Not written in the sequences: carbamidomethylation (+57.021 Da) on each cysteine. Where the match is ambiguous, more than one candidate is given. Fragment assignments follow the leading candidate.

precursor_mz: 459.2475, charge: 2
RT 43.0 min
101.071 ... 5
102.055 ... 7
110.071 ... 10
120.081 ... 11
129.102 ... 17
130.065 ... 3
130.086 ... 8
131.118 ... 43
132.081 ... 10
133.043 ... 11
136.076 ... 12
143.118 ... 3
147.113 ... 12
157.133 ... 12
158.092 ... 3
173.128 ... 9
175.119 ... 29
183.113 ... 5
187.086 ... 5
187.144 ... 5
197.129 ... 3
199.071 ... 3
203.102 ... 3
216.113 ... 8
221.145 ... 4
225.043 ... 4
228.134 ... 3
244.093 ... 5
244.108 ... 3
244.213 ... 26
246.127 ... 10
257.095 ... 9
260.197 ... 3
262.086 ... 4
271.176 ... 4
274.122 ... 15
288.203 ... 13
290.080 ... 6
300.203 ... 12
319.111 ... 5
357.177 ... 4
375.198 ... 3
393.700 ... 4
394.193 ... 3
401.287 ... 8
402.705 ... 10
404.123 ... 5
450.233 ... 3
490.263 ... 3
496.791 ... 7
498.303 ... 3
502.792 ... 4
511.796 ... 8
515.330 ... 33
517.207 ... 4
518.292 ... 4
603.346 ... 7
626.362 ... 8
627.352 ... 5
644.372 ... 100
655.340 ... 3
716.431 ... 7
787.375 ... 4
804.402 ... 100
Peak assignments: imm. E at 102.055, imm. C(cam) at 133.043, y1-NH3 at 158.092, y1 at 175.119, int NI at 228.134, int EN at 244.093, a2 at 246.127, int CE-CO at 262.086, y2-NH3 at 271.176, b2 at 274.122, y2 at 288.203, int CE at 290.080, int ENI at 357.177, y6-H2O(2+) at 393.700, y6-NH3(2+) at 394.193, y3 at 401.287, y6(2+) at 402.705, int CEN at 404.123, y4-NH3 at 498.303, y4 at 515.330, b4 at 517.207, y5-H2O at 626.362, y5-NH3 at 627.352, y5 at 644.372, y6-NH3 at 787.375, y6 at 804.402
Possible sequences:
1. LCENIIR (99%)
Calculated mass: 916.4800 Da; Explained intensity: 57%; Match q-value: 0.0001; Stretches of unproven order: none

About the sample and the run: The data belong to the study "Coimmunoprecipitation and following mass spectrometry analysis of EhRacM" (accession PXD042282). The sample derives from Entamoeba histolytica HM-1:IMSS. Sample details: strain: HM-1:IMSS; material: trophozoites; genotype: empty vector (pEhEx-HA mock); treatment: DSP crosslinking; medium: BIS medium; extract: anti-HA co-immunoprecipitation eluate. Protease used: trypsin. Acquired on Orbitrap Fusion Lumos.